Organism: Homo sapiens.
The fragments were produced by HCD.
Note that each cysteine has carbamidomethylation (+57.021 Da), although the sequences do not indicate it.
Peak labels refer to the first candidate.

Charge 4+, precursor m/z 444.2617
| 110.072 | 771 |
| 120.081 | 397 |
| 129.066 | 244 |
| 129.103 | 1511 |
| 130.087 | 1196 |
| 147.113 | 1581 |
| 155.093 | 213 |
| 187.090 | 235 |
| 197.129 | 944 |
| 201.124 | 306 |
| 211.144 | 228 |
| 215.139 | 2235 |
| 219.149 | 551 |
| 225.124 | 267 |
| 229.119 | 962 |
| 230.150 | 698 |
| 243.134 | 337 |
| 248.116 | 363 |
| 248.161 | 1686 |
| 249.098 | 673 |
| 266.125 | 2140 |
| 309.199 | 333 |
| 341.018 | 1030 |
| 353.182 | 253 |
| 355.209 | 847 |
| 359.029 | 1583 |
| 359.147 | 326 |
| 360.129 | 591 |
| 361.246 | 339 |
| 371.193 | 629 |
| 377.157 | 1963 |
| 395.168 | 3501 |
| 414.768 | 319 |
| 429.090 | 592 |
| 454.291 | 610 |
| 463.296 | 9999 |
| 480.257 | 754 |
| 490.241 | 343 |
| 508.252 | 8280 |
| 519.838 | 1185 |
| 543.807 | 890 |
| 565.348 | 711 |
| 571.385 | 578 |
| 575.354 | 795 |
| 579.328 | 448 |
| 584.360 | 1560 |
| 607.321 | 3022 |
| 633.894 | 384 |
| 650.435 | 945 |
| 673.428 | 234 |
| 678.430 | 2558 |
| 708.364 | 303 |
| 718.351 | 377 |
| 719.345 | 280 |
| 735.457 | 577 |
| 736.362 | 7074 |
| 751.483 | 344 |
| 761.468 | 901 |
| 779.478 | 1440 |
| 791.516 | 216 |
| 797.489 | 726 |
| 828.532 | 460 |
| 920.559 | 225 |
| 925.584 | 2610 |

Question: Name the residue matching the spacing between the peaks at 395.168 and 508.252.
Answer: A difference of 113.084 is observed; it matches leucine or isoleucine (L/I), residue mass 113.084.

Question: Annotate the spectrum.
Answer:
y1: 147.113
y2: 248.161
y3: 361.246
y5: 571.385
y7: 828.532
y7^2: 414.768
y8: 925.584
y8^2: 463.296
y8^3: 309.199
y9^2: 519.838
y10^2: 584.360
y11^2: 633.894
b2: 266.125
b3: 395.168
b4: 508.252
b5: 607.321
b6: 736.362
y1-H2O: 129.103
y1-NH3: 130.087
y2-H2O: 230.150
y8-H2O^2: 454.291
y10-H2O^2: 575.354
b2-H2O: 248.116
b2-NH3: 249.098
b3-H2O: 377.157
b4-H2O: 490.241
b6-H2O: 718.351
a4: 480.257
a5: 579.328
a6: 708.364
LT-H2O internal: 197.129
VE-CO internal: 201.124
IP internal: 211.144
LT internal: 215.139
EL-H2O internal: 225.124
VE internal: 229.119
EL internal: 243.134
QEL-H2O internal: 353.182
PTR internal: 355.209
QEL internal: 371.193
PTRPL internal: 565.348
PTRPLL internal: 678.430
immonium H: 110.072

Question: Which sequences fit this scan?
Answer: HQELVEIPTRPLLTK - 0.99